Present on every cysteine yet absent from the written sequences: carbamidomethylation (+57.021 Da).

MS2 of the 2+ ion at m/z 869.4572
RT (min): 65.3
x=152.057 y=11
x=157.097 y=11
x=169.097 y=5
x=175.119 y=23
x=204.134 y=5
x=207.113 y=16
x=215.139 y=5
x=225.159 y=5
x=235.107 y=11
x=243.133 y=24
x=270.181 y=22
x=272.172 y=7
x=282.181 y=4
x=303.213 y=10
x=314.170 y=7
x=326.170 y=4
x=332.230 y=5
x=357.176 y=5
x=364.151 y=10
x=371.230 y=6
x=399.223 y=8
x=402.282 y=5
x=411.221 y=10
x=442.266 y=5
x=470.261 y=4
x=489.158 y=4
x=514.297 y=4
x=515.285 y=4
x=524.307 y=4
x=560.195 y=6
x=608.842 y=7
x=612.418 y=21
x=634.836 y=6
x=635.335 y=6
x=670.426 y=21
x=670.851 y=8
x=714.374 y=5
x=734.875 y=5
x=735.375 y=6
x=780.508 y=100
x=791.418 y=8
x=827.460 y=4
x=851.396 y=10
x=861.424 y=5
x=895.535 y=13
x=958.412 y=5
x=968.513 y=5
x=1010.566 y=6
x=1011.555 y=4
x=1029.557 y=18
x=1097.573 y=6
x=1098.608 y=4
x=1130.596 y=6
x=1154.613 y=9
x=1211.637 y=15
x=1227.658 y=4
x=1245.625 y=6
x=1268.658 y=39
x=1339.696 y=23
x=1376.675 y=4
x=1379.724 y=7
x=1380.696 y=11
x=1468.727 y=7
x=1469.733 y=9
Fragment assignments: 780.508 (y7), 1268.658 (y13), 243.133 (int LE), 1339.696 (y14), 175.119 (y1), 270.181 (b3), 612.418 (y5), 1211.637 (y12), 895.535 (y8), 157.097 (b2), 303.213 (y2), 1154.613 (y11), 1469.733 (y15 iso1), 791.418 (y16++), 399.223 (b4), 314.170 (int LEA), 1468.727 (y15), 635.335 (y13++ iso1), 735.375 (y15++ iso1), 1010.566 (y9), 371.230 (a4), 634.836 (y13++), 734.875 (y15++), 442.266 (a5), 169.097 (int PA), 215.139 (int LE-CO), 958.412 (b11), 402.282 (y3), 282.181 (int APL), 470.261 (b5)
Candidate: GVLEAGGGSDDPAPLVKR - 99%
Calculated monoisotopic mass: 1736.9057 Da; Precursor mass error: -3.4 ppm; Backbone bonds with an ion: 13 of 17; Protein match: YicC family protein (SPO1944, Q5LS26); Observed mass: 1736.900 Da; Order not fixed by the main ion series: G1-V2, G8-S9, P12-A13, P14-L15

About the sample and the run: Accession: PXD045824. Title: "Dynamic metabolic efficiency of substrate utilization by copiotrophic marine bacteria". Organisms in this study: Alteromonas macleodii and Ruegeria pomeroyi DSS-3. Recorded for this sample: strain: DSS-3; material: cells; medium: glucose + acetate. Enzyme: trypsin. The instrument was Orbitrap Fusion.